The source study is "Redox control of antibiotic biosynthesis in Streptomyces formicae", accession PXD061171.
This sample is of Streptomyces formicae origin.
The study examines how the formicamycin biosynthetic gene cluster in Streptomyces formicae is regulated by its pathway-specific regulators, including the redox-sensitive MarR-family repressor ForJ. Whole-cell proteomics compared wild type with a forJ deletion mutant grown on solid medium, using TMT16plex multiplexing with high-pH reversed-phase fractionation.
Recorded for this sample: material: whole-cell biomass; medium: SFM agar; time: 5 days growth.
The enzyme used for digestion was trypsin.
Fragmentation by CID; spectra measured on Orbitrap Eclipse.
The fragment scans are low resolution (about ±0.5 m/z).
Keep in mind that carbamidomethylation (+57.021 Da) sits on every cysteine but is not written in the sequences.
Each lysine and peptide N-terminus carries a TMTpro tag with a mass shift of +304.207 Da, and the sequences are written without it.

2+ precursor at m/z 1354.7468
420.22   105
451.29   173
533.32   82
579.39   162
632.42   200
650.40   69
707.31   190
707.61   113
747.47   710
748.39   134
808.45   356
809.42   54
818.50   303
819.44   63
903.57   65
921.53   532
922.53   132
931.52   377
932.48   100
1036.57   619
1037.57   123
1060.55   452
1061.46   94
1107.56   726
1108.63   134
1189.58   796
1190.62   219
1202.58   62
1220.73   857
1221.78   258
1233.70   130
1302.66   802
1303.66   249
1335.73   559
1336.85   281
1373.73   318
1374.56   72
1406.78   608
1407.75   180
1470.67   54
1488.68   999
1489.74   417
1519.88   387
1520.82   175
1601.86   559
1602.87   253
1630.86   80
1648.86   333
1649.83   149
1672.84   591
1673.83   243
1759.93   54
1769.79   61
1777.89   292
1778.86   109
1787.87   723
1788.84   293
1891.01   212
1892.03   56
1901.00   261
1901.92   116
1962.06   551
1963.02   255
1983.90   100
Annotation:
| m/z | ion |
|---|---|
| 420.22 | b1 |
| 451.29 | y1 |
| 533.32 | b2 |
| 579.39 | y2 |
| 632.42 | b3 or y3-H2O |
| 650.40 | y3 |
| 707.31 | y4 |
| 747.47 | b4 |
| 748.39 | b4 isotope |
| 808.45 | y5 |
| 809.42 | y5 isotope |
| 818.50 | b5 |
| 819.44 | b5 isotope |
| 921.53 | y6 |
| 922.53 | y6 isotope |
| 931.52 | b6 |
| 932.48 | b6 isotope |
| 1036.57 | y7 |
| 1037.57 | y7 isotope |
| 1060.55 | b7 |
| 1061.46 | b7 isotope |
| 1107.56 | y8 |
| 1108.63 | y8 isotope |
| 1189.58 | b8 |
| 1190.62 | b8 isotope |
| 1202.58 | y9-H2O |
| 1220.73 | y9 |
| 1221.78 | y9 isotope |
| 1302.66 | b9 |
| 1303.66 | b9 isotope |
| 1335.73 | y10 |
| 1336.85 | y10 isotope |
| 1373.73 | b10 |
| 1374.56 | b10 isotope |
| 1406.78 | y11 |
| 1407.75 | y11 isotope |
| 1470.67 | b11-H2O |
| 1488.68 | b11 |
| 1489.74 | b11 isotope |
| 1519.88 | y12 |
| 1520.82 | y12 isotope |
| 1601.86 | b12 |
| 1602.87 | b12 isotope |
| 1630.86 | y13-H2O |
| 1648.86 | y13 |
| 1649.83 | y13 isotope |
| 1672.84 | b13 |
| 1673.83 | b13 isotope |
| 1769.79 | b14-H2O |
| 1777.89 | y14 |
| 1778.86 | y14 isotope |
| 1787.87 | b14 |
| 1788.84 | b14 isotope |
| 1891.01 | y15 |
| 1892.03 | y15 isotope |
| 1901.00 | b15 |
| 1901.92 | b15 isotope |
| 1962.06 | y16 |
| 1963.02 | y16 isotope |
Candidates:
#1 DLVDALEELADLADLTGAQK, very strong, 99%
Mods: only the fixed ones
Precursor error: +0.5 ppm
Intensity explained: 98%
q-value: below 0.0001
Species: Streptomyces formicae
Neutral mass: 2707.479 Da
Order not shown by the fragments: V3-D4